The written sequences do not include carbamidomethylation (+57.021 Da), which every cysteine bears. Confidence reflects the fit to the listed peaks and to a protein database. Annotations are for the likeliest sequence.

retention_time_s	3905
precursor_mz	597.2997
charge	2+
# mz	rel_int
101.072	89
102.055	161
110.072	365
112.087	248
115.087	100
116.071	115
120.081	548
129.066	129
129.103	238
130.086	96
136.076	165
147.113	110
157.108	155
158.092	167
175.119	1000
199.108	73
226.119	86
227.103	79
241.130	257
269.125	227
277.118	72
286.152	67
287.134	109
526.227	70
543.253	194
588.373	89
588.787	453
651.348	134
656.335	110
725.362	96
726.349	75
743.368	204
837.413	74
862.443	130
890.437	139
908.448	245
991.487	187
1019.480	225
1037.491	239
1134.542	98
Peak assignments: 175.119 is y1 +R, 651.348 is y5, 837.413 is y7 +GE, 908.448 is y8 +A, 1037.491 is y9 +E, 286.152 is b2 +RE, 543.253 is b5 +AGE, 656.335 is b6 +L, 743.368 is b7 +S, 890.437 is b8 +F, 1019.480 is b9 +E, 157.108 is y1-H2O, 158.092 is y1-NH3, 287.134 is y2-NH3, 269.125 is b2-NH3, 526.227 is b5-NH3, 725.362 is b7-H2O, 726.349 is b7-NH3, 862.443 is a8, 991.487 is a9, 588.787 is p-NH3^2, 101.072 is int(AG-CO), 129.066 is int(AG), 277.118 is int(FE), 102.055 is immonium E, 112.087 is immonium R-NH3, 120.081 is immonium F
Proposed peptides:
1. REAGELSFER: 99%
Mods: none; Chemical formula: C50H80N16O18; Precursor mass error: +1.0 ppm; Bond coverage: 8 of 9; Species: Bordetella bronchiseptica; Measured neutral mass: 1192.585 Da; Residues whose order the peaks leave open: G4-E5

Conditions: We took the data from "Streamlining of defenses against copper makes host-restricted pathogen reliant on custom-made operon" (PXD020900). The biological material was derived from Bordetella bronchiseptica. Enzyme used for proteolysis: trypsin. Data were collected on Q Exactive.